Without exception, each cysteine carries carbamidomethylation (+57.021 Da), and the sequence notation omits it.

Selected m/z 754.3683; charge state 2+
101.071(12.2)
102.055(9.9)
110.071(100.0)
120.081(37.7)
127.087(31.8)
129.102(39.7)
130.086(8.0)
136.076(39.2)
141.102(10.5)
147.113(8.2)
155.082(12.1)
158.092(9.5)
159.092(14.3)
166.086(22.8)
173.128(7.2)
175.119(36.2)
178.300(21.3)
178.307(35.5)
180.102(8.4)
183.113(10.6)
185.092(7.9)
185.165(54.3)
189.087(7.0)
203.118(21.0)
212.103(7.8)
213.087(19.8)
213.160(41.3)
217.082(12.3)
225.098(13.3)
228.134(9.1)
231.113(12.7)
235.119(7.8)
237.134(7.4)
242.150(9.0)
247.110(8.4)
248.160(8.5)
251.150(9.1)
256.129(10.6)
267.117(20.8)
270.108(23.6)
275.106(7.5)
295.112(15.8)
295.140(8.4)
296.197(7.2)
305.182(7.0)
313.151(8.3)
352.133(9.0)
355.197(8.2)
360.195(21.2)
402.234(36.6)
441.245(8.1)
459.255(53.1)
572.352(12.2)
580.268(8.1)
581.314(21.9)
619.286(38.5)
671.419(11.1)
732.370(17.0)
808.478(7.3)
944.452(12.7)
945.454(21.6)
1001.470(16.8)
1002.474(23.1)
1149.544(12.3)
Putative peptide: LVM(+15.99)FGPDICGPGTK
Certainty: confident
PTMs: oxidation on M3 | Elemental formula: C66H106N16O20S2 | Calculated mass: 1506.7211 Da | Cleavages seen: 11 of 13 | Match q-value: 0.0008 | Peptide ends: one end was not made by the enzyme | Order not shown by the fragments: L1-V2, P6-D7
Interpreted peaks:
101.071(12.2) "none"
102.055(9.9) "none"
110.071(100.0) "none"
120.081(37.7) "Imm-F"
127.087(31.8) "none"
129.102(39.7) "y1-H2O+"
130.086(8.0) "y1-NH3+"
136.076(39.2) "none"
141.102(10.5) "none"
147.113(8.2) "y1+"
155.082(12.1) "none"
158.092(9.5) "none"
159.092(14.3) "none"
166.086(22.8) "none"
173.128(7.2) "none"
175.119(36.2) "none"
178.300(21.3) "none"
178.307(35.5) "none"
180.102(8.4) "none"
183.113(10.6) "none"
185.092(7.9) "none"
185.165(54.3) "a2+"
189.087(7.0) "none"
203.118(21.0) "none"
212.103(7.8) "internal GPG"
213.087(19.8) "none"
213.160(41.3) "b2+"
217.082(12.3) "none"
225.098(13.3) "none"
228.134(9.1) "none"
231.113(12.7) "none"
235.119(7.8) "none"
237.134(7.4) "none"
242.150(9.0) "none"
247.110(8.4) "none"
248.160(8.5) "y2+"
251.150(9.1) "none"
256.129(10.6) "internal PGT"
267.117(20.8) "none"
270.108(23.6) "internal GPD"
275.106(7.5) "none"
295.112(15.8) "none"
295.140(8.4) "none"
296.197(7.2) "b3-CH4SO+"
305.182(7.0) "y3+"
313.151(8.3) "internal GPGT"
352.133(9.0) "internal M(+15.99)FG"
355.197(8.2) "none"
360.195(21.2) "b3+"
402.234(36.6) "y4+"
441.245(8.1) "y5-H2O+"
459.255(53.1) "y5+"
572.352(12.2) "none"
580.268(8.1) "none"
581.314(21.9) "none"
619.286(38.5) "y6+"
671.419(11.1) "none"
732.370(17.0) "y7+"
808.478(7.3) "none"
944.452(12.7) "y9+"
945.454(21.6) "none"
1001.470(16.8) "y10+"
1002.474(23.1) "none"
1149.544(12.3) "none"

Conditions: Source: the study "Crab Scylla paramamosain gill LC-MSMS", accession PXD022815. The sample under study is from Scylla paramamosain. Protein digestion was performed with trypsin. Fragment spectra were generated by HCD and measured on Orbitrap Fusion Lumos.